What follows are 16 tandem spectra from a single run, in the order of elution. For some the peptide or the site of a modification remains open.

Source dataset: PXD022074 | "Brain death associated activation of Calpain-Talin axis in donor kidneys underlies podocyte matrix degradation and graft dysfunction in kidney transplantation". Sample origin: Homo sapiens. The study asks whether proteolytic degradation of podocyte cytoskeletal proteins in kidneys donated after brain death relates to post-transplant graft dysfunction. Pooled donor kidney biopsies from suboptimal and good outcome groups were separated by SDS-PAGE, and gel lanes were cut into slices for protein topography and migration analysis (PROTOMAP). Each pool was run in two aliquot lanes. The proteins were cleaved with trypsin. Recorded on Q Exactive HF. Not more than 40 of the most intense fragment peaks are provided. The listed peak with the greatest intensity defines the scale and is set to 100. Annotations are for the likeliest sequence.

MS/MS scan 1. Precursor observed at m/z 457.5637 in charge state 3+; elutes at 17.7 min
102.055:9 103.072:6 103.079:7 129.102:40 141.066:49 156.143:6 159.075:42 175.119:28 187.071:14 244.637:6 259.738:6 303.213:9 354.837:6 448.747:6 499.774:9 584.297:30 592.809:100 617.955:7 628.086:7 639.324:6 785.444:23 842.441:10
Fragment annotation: y_1+ 175.12, y_2+ 303.21, y_7+ 842.44, y_8++ 499.77, y_10++ 592.81, b_2+ 187.07, y_10-NH3++ 584.30, a_2+ 159.08, E immonium 102.06
What it could be:
#1 GEGERPAQNEKR	0.90
Calculated mass: 1369.6698 Da
Cleavages seen: 5 of 11
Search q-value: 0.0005

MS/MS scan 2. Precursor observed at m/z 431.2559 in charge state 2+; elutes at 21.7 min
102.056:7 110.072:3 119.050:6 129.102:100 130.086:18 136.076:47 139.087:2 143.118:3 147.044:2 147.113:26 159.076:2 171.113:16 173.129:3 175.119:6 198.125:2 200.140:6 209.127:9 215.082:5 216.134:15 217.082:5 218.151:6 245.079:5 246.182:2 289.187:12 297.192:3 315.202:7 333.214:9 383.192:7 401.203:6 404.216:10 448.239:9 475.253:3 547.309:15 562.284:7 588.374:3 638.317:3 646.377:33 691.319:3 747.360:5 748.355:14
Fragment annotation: y_1+ 147.11, y_2+ 246.18, y_3+ 333.21, y_4+ 448.24, y_5+ 547.31, y_6+ 646.38, b_2+ 216.13, b_3+ 315.20, y_1-H2O+ 129.10, y_1-NH3+ 130.09, b_2-H2O+ 198.13, b_3-H2O+ 297.19, internal VVDS 401.20
What it could be:
#1 SKVVDSVK	0.99
Calculated mass: 860.4967 Da
Cleavages seen: 6 of 7
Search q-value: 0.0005

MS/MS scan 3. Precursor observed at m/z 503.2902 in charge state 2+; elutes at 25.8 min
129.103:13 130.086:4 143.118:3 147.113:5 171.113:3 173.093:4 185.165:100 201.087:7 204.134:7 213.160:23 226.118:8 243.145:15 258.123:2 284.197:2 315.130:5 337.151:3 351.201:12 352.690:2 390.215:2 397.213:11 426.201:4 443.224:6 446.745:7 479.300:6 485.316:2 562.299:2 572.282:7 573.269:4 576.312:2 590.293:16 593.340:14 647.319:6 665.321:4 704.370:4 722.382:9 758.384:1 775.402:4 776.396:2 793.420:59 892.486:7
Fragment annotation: y_1+ 147.11, y_2+ 204.13, y_3+ 351.20, y_4+ 479.30, y_5+ 593.34, y_6+ 722.38, y_7+ 793.42, y_7++ 397.21, y_8+ 892.49, y_8++ 446.75, b_2+ 213.16, b_3+ 284.20, y_1-H2O+ 129.10, y_1-NH3+ 130.09, y_5-NH3+ 576.31, y_6-H2O+ 704.37, y_6-H2O++ 352.69, y_7-H2O+ 775.40, y_7-NH3+ 776.40, a_2+ 185.17, internal VA-CO 143.12, internal VA 171.11, internal AE-CO 173.09, internal AE 201.09, internal NK 243.15, internal AEN 315.13, internal NKF 390.22, internal AENK 443.22
What it could be:
#1 LVAENKFGK	0.99
Calculated mass: 1004.5655 Da
Cleavages seen: 8 of 8
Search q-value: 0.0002

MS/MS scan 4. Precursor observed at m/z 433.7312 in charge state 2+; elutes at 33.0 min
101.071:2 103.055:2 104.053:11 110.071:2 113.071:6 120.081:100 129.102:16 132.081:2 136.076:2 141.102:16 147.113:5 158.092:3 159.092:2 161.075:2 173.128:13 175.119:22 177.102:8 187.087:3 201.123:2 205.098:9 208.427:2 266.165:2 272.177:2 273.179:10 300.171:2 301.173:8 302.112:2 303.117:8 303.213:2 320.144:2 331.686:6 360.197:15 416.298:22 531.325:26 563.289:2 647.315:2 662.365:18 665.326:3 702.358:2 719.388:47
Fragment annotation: y_1+ 175.12, y_2+ 303.21, y_3+ 416.30, y_4+ 531.33, y_4++ 266.17, y_5+ 662.37, y_5++ 331.69, y_6+ 719.39, y_6++ 360.20, b_2+ 205.10, y_1-NH3+ 158.09, y_6-NH3+ 702.36, b_2-H2O+ 187.09, a_2+ 177.10, M immonium 104.05, F immonium 120.08
What it could be:
#1 FGMDLKR	0.99
Calculated mass: 865.4480 Da
Cleavages seen: 6 of 6
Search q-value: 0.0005

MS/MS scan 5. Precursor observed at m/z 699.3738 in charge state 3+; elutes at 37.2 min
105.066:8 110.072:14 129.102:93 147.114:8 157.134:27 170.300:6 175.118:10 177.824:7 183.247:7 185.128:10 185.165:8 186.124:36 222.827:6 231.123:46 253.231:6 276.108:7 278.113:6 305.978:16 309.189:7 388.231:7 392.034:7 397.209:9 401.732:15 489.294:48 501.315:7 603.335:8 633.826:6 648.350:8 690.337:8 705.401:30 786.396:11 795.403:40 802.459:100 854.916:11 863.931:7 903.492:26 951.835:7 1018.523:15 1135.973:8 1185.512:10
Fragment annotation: y_1+ 175.12, y_3+ 388.23, y_4+ 501.32, y_6+ 705.40, y_7+ 802.46, y_7++ 401.73, y_8+ 903.49, y_9+ 1018.52, y_14++ 795.40, y_15++ 863.93, b_2+ 185.13, y_14-H2O++ 786.40, b_5-H2O+ 489.29, a_2+ 157.13, internal GK 186.12, H immonium 110.07
What it could be:
#1 ALGKHPVSC[Carbamidomethyl]KDTPGFIVNR	0.99
Calculated mass: 2095.0997 Da
Cleavages seen: 10 of 18
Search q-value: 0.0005

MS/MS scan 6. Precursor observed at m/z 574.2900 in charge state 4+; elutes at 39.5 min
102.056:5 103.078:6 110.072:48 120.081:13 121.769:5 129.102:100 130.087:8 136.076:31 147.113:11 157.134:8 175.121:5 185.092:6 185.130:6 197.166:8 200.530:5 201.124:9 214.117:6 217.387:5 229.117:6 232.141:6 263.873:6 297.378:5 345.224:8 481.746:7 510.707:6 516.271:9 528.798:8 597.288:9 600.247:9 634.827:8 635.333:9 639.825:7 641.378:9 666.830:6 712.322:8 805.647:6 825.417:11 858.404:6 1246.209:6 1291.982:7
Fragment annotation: y_1+ 175.12, y_2+ 232.14, y_3+ 345.22, y_12++ 666.83, b_7+ 825.42, b_8++ 481.75, y_6-CH4SO+ 641.38, E immonium 102.06, H immonium 110.07, F immonium 120.08, Y immonium 136.08
What it could be:
#1 KLYDSAFHPDTGEKM[Oxidation]NVIGR	0.90
Calculated mass: 2293.1161 Da
Cleavages seen: 5 of 19
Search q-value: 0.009

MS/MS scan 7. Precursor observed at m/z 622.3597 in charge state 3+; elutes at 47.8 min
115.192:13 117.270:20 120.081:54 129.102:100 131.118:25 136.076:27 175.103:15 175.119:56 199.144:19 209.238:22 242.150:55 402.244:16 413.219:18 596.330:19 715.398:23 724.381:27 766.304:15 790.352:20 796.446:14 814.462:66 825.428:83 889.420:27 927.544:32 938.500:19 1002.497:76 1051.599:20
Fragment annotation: y_1+ 175.12, y_4+ 402.24, y_6+ 596.33, y_8+ 724.38, y_9+ 825.43, y_9++ 413.22, y_10+ 938.50, y_11+ 1051.60, b_7+ 715.40, b_8+ 814.46, b_9+ 927.54, b_8-H2O+ 796.45
What it could be:
#1 KSVTGEIVLITGAGHGIGR	0.90
Calculated mass: 1864.0530 Da
Cleavages seen: 8 of 18
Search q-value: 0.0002

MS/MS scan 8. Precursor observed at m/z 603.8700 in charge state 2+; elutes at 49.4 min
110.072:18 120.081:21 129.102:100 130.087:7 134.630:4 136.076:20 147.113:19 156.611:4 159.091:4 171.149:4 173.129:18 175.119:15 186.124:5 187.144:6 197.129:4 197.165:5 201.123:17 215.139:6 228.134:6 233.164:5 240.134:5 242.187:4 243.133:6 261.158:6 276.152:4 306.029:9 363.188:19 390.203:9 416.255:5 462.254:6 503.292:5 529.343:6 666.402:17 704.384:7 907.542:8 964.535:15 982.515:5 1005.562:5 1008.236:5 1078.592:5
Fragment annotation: y_1+ 175.12, y_4+ 416.26, y_5+ 529.34, y_6+ 666.40, y_8+ 907.54, b_2+ 201.12, a_2+ 173.13, H immonium 110.07
What it could be:
#1 SLVQLHLAGLR	0.99
Calculated mass: 1205.7244 Da
Cleavages seen: 6 of 10
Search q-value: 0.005

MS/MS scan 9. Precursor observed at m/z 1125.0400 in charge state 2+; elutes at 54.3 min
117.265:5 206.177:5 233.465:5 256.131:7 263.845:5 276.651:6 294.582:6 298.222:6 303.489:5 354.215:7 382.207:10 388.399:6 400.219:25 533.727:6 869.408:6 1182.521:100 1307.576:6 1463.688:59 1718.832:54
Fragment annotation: y_10+ 1182.52, y_13+ 1463.69, y_16+ 1718.83, b_5+ 400.22, b_5-H2O+ 382.21, internal PSA 256.13
What it could be:
#1 TAAGVMPSAPAIPGTNMYNTER	0.60

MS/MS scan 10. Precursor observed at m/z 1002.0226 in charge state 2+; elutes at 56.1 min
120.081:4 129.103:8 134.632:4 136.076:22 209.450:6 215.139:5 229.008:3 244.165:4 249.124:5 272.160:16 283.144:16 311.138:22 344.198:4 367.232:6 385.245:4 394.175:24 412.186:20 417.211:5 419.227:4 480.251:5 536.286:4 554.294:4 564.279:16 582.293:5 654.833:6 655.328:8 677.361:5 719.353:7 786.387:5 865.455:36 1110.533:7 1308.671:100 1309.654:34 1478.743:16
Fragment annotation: y_5+ 655.33, y_7+ 865.46, y_12+ 1308.67, y_12++ 654.83, y_14+ 1478.74, b_2+ 311.14, b_3+ 412.19, b_5+ 582.29, y_1-H2O+ 129.10, b_3-H2O+ 394.18, b_5-H2O+ 564.28, b_6-H2O+ 677.36, a_2+ 283.14, a_5+ 554.29, internal TL 215.14, internal FT 249.12, internal TLG 272.16, internal TLGL 385.25, internal FTLG 419.23, internal PLGC[Carbamidomethyl]YK 719.35, F immonium 120.08, Y immonium 136.08
What it could be:
#1 YFTLGLPTGSTPLGC[Carbamidomethyl]YKK	0.90
Calculated mass: 2002.0234 Da
Cleavages seen: 7 of 17
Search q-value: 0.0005

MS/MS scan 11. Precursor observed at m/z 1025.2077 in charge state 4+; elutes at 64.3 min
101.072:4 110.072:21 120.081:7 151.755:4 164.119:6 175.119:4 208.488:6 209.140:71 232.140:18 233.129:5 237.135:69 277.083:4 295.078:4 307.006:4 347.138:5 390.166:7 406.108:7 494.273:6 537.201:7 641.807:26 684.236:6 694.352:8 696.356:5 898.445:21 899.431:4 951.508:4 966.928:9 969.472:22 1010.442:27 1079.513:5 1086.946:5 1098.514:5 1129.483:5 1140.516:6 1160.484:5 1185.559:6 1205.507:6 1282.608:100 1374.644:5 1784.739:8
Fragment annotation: y_1+ 175.12, y_2+ 232.14, y_4+ 494.27, y_6+ 694.35, y_8+ 898.45, y_9+ 969.47, y_10+ 1098.51, y_11+ 1185.56, y_12+ 1282.61, y_12++ 641.81, b_2+ 237.14, b_7+ 696.36, b_17++ 966.93, b_18++ 1010.44, b_20++ 1140.52, a_2+ 209.14, internal EM[Oxidation] 277.08, internal M[Oxidation]M[Oxidation] 295.08, internal PYE 390.17, internal PYEM[Oxidation] 537.20, internal PYEM[Oxidation]M[Oxidation] 684.24, H immonium 110.07, F immonium 120.08
What it could be:
#1 HVPGASFFDIEEC[Carbamidomethyl]RDTASPYEM[Oxidation]M[Oxidation]LPSEAGFAEYVGR	0.90
Calculated mass: 4096.7918 Da
Cleavages seen: 14 of 35
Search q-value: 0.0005

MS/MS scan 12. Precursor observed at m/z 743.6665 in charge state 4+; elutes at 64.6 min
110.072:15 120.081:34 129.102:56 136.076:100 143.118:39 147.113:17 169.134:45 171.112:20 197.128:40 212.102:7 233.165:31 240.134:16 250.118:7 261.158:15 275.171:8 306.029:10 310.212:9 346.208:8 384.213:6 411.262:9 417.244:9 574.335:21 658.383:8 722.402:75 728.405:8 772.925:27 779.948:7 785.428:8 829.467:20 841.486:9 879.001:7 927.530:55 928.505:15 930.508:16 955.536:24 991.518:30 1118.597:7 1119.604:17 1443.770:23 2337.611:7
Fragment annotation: y_1+ 147.11, y_3+ 275.17, y_4+ 346.21, y_5+ 417.24, y_8+ 658.38, y_11+ 991.52, y_12+ 1119.60, y_15++ 722.40, y_16++ 772.93, y_17++ 829.47, y_18++ 879.00, y_19++ 927.53, b_2+ 171.11, b_5+ 574.34, b_7+ 728.41, b_8+ 841.49, b_9+ 955.54, b_10+ 1118.60, y_1-H2O+ 129.10, a_2+ 143.12, internal PV-CO 169.13, internal PV 197.13, internal PN 212.10, internal PVL 310.21, internal PVLT 411.26, F immonium 120.08, Y immonium 136.08
What it could be:
#1 GIQKFPGINYPVLTPNLKGFEAAVAAGAK	0.99
Calculated mass: 2970.6331 Da
Cleavages seen: 17 of 28
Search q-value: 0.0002

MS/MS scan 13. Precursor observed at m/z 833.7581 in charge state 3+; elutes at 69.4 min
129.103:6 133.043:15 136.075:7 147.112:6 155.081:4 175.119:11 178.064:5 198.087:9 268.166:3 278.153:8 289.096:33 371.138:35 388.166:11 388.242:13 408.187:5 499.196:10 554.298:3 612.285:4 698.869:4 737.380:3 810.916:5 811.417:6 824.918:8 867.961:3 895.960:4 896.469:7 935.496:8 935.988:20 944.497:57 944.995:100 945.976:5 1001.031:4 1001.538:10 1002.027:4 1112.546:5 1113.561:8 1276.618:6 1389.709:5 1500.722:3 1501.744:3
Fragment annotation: y_1+ 175.12, y_3+ 388.24, y_13++ 737.38, y_14++ 810.92, y_16++ 895.96, y_17++ 944.50, y_18++ 1001.03, b_3+ 371.14, b_4+ 499.20, b_5+ 612.29, b_11+ 1276.62, y_17-H2O++ 935.50, y_17-NH3++ 935.99, internal PG 155.08, internal LPG 268.17, internal C[Carbamidomethyl]Q 289.10, internal VC[Carbamidomethyl]Q 388.17, C(cam) immonium 133.04, Y immonium 136.08, y_14++ M+1 811.42, y_16++ M+1 896.47, y_17++ M+1 945.00
What it could be:
#1 [Gln->pyro-Glu]-QVC[Carbamidomethyl]QLPGLFSYAQHIASIDGRR	0.90
Calculated mass: 2498.2489 Da
Cleavages seen: 9 of 21
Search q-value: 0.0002

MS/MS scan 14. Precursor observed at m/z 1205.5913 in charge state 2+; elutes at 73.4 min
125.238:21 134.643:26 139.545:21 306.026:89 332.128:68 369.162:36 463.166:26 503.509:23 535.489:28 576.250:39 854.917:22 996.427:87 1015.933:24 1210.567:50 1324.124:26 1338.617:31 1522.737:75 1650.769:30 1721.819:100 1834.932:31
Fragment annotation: y_8+ 996.43, y_10+ 1210.57, y_11+ 1338.62, y_13+ 1522.74, y_15+ 1721.82, y_16+ 1834.93, b_3+ 332.13, b_4+ 463.17, b_5+ 576.25
What it could be:
#1 EMAMLIAQALQTINYGRDDEK	0.90
Calculated mass: 2409.1668 Da
Cleavages seen: 8 of 20
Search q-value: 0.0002

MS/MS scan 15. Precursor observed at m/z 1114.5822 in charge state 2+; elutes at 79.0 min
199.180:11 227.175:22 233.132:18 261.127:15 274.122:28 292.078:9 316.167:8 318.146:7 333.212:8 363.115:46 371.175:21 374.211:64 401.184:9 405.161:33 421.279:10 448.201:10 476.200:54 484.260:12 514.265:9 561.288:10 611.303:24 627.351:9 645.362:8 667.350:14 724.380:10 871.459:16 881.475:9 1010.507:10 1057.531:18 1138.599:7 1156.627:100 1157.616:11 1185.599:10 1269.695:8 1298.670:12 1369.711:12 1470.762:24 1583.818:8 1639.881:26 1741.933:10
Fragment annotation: y_10+ 1156.63, y_15+ 1639.88, b_2+ 274.12, b_3+ 405.16, b_4+ 476.20, a_4+ 448.20, internal MAI 316.17, internal C[Carbamidomethyl]MA 363.12, internal PAMA 371.18, internal IPPL 421.28, internal PAMAI 484.26, internal PPLIMD 667.35
What it could be:
#1 IC[Carbamidomethyl]MAIPAMAIPPLIMDTLEK	0.90
Calculated mass: 2227.1489 Da
Cleavages seen: 5 of 19
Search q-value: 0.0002

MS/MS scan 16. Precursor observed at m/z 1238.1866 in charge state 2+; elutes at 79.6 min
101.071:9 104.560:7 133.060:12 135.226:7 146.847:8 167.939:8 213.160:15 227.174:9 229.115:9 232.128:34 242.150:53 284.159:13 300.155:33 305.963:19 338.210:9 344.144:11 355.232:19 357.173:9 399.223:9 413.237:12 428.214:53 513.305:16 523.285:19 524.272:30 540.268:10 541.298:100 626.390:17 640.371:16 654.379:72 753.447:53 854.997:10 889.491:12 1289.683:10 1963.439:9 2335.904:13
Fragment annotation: y_1+ 133.06, y_2+ 232.13, y_8+ 889.49, b_3+ 300.16, b_4+ 428.21, b_5+ 541.30, b_6+ 654.38, b_7+ 753.45, b_5-H2O+ 523.29, b_5-NH3+ 524.27, a_5+ 513.31, internal LV 213.16, internal LL 227.17, internal DI 229.12, internal IQ 242.15, internal IDD 344.14, internal IQL 355.23, internal DIQ 357.17, Q immonium 101.07
What it could be:
#1 ADIQLLVYTIDDLIDKLSTIVN	0.90
Calculated mass: 2474.3520 Da
Cleavages seen: 8 of 21
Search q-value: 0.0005